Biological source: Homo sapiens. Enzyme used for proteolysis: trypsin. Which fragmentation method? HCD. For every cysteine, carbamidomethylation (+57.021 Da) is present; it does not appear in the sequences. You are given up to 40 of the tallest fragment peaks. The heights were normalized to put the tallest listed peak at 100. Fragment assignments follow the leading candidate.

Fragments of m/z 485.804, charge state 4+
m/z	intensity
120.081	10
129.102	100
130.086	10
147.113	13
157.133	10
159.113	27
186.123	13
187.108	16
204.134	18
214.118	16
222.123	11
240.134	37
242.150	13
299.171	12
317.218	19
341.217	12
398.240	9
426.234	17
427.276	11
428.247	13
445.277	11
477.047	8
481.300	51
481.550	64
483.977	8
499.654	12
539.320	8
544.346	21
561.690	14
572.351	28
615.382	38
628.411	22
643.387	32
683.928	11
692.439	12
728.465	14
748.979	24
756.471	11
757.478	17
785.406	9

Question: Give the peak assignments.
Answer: {"147.113": "y_1 +K", "204.134": "y_2 +G", "317.218": "y_3 +I", "159.113": "y_3^2", "445.277": "y_4 +Q", "544.346": "y_5 +V", "615.382": "y_6 +A", "728.465": "y_7 +L", "628.411": "y_12^2", "692.439": "y_13^2 +Q", "748.979": "y_14^2 +L", "499.654": "y_14^3", "561.690": "y_16^3 +SV", "129.102": "y_1-H2O", "130.086": "y_1-NH3", "186.123": "y_2-H2O", "187.108": "y_2-NH3", "428.247": "y_4-NH3", "683.928": "y_13-NH3^2", "240.134": "b_2-H2O", "426.234": "b_4-H2O", "539.320": "b_5-H2O", "481.300": "precursor-H2O^4", "481.550": "precursor-NH3^4", "242.150": "int. LQ", "299.171": "int. LQG", "341.217": "int. VLQ", "398.240": "int. VLQG"}

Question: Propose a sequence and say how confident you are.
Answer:
1) EKSVLQGKLTKLAVQIGK, 99%